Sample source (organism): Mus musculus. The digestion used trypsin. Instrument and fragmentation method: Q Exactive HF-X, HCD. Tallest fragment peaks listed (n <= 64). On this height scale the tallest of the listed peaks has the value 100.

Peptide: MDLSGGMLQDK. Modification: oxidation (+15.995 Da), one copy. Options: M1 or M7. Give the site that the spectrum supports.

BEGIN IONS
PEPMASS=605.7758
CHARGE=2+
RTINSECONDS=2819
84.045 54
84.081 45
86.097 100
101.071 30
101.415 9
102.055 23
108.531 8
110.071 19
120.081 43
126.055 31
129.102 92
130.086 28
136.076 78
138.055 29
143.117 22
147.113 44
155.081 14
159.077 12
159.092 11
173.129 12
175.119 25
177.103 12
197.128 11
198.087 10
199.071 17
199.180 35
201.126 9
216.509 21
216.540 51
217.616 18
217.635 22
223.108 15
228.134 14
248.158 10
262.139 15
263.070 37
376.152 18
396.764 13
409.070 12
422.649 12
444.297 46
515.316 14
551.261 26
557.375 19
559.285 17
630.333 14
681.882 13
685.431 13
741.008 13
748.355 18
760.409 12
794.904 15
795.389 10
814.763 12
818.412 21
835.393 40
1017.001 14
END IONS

It is M1, and not M7, that fits b2 at 263.070, b3 at 376.152 and y8 at 835.393. Site assignment: M1 (M(ox)DLSGGMLQDK).

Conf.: high
Peak assignments: Imm-Q-NH3 = 84.045, Imm-K-NH3 = 84.081, Imm-L/I = 86.097, Imm-Q = 101.071, y1-H2O = 129.102, y1-NH3 = 130.086, y1 = 147.113, b2-CH4SO = 199.071, y2 = 262.139, b2 = 263.070, b3 = 376.152, y7 = 748.355, y8 = 835.393